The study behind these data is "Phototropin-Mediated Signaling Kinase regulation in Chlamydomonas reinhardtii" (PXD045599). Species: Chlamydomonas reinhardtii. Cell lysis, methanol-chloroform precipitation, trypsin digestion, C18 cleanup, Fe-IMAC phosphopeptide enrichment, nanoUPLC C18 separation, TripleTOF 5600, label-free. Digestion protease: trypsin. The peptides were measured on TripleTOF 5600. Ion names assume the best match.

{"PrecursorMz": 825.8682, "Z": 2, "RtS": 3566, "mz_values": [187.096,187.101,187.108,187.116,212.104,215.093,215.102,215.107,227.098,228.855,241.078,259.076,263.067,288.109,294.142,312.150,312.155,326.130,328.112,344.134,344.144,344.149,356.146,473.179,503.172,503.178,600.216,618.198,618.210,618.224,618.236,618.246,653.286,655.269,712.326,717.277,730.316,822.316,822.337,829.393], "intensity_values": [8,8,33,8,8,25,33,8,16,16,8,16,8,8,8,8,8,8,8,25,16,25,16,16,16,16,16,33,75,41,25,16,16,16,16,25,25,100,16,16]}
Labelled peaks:
822.316 y7
618.210 internal-PEEM(ox)D
187.108 a2
215.102 b2
717.277 internal-PEEM(ox)DV
730.316 b7
344.144 b3
356.146 internal-PEE
503.178 internal-PEEM(ox)
829.393 b8
326.130 b3-H2O
Possible sequences:
1) DVEVTEGVPEEM(ox)DVS, probability 0.90
Bond coverage: 4 of 14 | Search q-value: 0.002 | Protein match: Proteasome subunit beta (CHLRE_10g424400v5, A8ICB3) | Taxon: Chlamydomonas reinhardtii | Measured neutral mass: 1649.722 Da